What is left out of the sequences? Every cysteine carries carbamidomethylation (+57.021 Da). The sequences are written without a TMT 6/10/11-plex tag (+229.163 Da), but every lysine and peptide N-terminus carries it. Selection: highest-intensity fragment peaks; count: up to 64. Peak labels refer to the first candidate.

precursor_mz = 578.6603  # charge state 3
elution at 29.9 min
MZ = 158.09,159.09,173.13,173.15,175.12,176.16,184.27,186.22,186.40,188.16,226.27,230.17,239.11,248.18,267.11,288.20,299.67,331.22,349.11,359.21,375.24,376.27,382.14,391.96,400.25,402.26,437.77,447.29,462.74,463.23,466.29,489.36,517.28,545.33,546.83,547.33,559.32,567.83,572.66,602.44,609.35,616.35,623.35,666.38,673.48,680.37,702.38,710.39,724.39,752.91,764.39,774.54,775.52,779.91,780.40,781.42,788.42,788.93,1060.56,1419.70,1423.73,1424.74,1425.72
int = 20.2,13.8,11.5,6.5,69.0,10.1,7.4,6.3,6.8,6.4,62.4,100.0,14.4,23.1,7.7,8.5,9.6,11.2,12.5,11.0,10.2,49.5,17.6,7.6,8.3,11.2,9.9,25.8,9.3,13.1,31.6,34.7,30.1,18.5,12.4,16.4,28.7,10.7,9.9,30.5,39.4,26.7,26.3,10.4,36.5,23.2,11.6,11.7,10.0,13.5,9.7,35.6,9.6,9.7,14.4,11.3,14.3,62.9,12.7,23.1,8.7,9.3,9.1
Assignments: 175.12 [y1 +R] | 288.20 [y2 +I] | 375.24 [y3 +S] | 609.35 [y8++] | 702.38 [y10++ +AD] | 331.22 [b1 +T] | 402.26 [b2 +A] | 517.28 [b3 +D] | 437.77 [b4++ +K] | 466.29 [b5++ +G] | 559.32 [b6++ +W] | 623.35 [b7++ +Q] | 680.37 [b8++ +N] | 158.09 [y1-NH3] | 572.66 [precursor-H2O+++] | 159.09 [imm(W)] | 230.17 [intact tag]
Proposed peptide: TADKGWQNSIR (99%)
Formula: C70[13C]8H126N20[15N]2O22 | Calculated mass: 1732.9626 Da | Mass error: -2.0 ppm | Order not fixed by the main ion series: none

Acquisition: Source species: Homo sapiens. Proteolysis: trypsin. The measurements used Orbitrap Fusion as the mass spectrometer and HCD for fragmentation.